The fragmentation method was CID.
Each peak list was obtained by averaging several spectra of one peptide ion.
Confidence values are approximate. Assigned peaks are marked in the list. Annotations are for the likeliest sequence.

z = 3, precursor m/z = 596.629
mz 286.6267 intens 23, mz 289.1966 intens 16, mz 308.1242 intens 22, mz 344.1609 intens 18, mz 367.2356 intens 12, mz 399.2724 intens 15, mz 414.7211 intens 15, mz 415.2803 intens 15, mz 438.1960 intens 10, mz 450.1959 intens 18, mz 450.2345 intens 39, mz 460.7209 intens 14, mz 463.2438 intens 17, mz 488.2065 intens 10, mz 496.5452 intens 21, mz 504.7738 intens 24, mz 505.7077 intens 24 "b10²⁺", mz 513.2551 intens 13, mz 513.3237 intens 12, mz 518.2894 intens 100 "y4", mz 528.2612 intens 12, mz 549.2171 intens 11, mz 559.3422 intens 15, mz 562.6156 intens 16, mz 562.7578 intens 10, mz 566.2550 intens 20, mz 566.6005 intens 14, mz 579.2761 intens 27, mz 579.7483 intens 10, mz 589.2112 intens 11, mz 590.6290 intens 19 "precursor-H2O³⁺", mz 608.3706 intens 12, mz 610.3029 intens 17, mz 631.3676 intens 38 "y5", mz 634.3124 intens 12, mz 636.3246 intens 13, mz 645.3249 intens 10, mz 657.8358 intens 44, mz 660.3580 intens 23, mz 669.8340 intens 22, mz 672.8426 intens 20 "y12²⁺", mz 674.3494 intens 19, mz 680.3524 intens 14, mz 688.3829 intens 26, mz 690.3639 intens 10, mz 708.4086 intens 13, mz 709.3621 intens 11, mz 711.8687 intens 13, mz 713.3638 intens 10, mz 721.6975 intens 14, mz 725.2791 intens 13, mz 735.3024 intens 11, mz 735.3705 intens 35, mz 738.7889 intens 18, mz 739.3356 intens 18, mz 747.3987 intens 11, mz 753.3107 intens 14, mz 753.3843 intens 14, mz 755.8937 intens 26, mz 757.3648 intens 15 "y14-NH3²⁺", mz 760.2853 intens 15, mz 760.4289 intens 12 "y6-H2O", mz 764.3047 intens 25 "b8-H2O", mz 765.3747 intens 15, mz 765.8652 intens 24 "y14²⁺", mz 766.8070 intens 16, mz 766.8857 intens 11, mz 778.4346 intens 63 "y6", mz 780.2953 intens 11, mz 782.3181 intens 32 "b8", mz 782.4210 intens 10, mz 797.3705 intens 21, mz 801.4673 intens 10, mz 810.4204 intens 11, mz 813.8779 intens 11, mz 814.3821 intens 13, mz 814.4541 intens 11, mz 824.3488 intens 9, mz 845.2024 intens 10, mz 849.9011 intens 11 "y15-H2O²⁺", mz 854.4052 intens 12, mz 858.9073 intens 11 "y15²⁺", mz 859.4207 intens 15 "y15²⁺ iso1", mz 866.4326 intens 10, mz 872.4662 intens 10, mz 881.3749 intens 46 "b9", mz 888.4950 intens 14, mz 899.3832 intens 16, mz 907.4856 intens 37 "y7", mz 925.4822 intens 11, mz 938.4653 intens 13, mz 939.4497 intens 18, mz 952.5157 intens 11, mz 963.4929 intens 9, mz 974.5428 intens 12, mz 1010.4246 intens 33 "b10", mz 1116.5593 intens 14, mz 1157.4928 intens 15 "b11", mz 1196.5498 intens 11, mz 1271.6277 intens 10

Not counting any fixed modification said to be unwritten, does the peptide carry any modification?
No.

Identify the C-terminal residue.
That is arginine (R).

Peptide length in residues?
It contains 16 residues.

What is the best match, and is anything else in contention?
1) AWADHGGSVEFLTELR, probability 99%

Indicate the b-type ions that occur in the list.
b8, b9, b10 and b11.

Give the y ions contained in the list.
y4, y5, y6, y7, y12, y14 and y15.

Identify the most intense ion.
That's y4 at m/z 518.2894, in other words the last 4 residues (TELR), charge 1+.